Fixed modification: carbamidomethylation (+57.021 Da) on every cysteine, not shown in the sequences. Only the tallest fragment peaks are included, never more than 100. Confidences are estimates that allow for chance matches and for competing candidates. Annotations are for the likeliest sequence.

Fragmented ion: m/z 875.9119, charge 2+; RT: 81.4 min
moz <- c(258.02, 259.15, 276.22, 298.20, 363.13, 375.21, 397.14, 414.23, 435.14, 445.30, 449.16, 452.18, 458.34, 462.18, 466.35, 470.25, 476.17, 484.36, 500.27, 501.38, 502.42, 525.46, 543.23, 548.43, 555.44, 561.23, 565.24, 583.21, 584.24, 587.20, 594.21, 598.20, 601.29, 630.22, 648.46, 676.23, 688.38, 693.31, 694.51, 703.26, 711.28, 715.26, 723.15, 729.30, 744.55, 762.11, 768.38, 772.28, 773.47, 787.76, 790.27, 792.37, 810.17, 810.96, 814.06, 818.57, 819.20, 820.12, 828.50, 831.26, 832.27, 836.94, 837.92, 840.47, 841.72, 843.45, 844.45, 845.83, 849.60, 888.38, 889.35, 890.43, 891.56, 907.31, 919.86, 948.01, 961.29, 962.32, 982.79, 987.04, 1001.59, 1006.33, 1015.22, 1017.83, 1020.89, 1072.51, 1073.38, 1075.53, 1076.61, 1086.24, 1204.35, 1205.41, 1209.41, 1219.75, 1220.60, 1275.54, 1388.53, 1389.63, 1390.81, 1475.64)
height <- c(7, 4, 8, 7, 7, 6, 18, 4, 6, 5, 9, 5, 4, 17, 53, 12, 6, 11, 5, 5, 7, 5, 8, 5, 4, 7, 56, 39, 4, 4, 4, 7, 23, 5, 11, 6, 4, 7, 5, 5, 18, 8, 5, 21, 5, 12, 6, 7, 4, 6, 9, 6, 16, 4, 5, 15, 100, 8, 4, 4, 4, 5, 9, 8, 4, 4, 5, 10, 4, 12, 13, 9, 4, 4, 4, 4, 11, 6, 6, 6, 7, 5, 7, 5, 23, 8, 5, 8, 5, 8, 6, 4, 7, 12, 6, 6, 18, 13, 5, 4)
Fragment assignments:
m/z 276.22: y2
m/z 363.13: y3
m/z 676.23: y6
m/z 961.29: y9
m/z 818.57: y16^2
m/z 790.27: b8
m/z 889.35: b9
m/z 1075.53: b11
m/z 1204.35: b12
m/z 1388.53: b14
m/z 587.20: b6-NH3
m/z 772.28: b8-H2O
m/z 773.47: b8-H2O+i
m/z 890.43: b9+i
m/z 962.32: y9+i
m/z 1076.61: b11+i
m/z 1205.41: b12+i
m/z 1389.63: b14+i
Proposed peptides:
* DAASMKSVVGEEALSQE - 99%
Mods: none
Precursor mass error: +0.1 ppm
From protein: V-type proton ATPase subunit B (vma2, P31411)
Measured neutral mass: 1749.809 Da

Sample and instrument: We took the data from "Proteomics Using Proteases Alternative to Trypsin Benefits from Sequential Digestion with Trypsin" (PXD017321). Source species: Schizosaccharomyces pombe OY26. The study compares proteases alternative to trypsin (elastase, AspN, GluC, chymotrypsin, proteinase K), alone or in sequential digestion with trypsin, for protein identification and sequence coverage in fission yeast whole cell lysates. The runs deposited here are replicate digests of one lysate with AspN or GluC. Experimental condition: strain: oy26; material: whole cell lysate; extract: in-gel digest with AspN. The digesting enzyme was Asp-N. Fragmentation was carried out by CID, with LTQ Orbitrap Elite as the instrument. Fragment m/z values are accurate only to about 0.5.